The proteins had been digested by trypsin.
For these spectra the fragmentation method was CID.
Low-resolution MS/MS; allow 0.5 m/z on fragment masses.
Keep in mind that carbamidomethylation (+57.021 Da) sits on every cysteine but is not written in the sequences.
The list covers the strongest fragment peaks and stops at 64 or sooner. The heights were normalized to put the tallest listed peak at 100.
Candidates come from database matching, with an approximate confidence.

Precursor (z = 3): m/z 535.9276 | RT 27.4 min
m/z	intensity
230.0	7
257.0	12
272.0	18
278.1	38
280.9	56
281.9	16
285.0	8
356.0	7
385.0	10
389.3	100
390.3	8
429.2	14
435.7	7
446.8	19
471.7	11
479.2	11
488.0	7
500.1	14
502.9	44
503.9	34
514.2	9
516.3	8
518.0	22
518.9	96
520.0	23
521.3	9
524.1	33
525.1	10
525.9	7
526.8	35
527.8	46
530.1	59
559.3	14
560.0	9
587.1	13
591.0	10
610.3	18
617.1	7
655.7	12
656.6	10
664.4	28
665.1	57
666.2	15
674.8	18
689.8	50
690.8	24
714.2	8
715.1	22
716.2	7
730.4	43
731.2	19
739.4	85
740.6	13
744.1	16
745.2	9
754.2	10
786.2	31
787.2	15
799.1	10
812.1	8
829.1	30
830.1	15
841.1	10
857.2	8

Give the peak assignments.
278.1 is y2 +MK; 664.4 is y5 +KEE; 389.3 is y6++ +L; 446.8 is y7++ +D; 560.0 is y9++ +PE; 610.3 is y10++ +T; 674.8 is y11++ +E; 739.4 is y12++ +E; 488.0 is b4; 714.2 is b6 +PE; 471.7 is b8++ +DL; 665.1 is b11++ +KEE; 730.4 is b12++ +M; 230.0 is a2; 530.1 is precursor-H2O+++

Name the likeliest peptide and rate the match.
KEETPEDLKEEMK
Confidence in the match: 99%

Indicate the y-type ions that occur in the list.
y2, y5, y6, y7, y9, y10, y11 and y12.

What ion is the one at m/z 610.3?
The ion y10++ accounts for m/z 610.3: the last 10 residues (TPEDLKEEMK), charge 2+.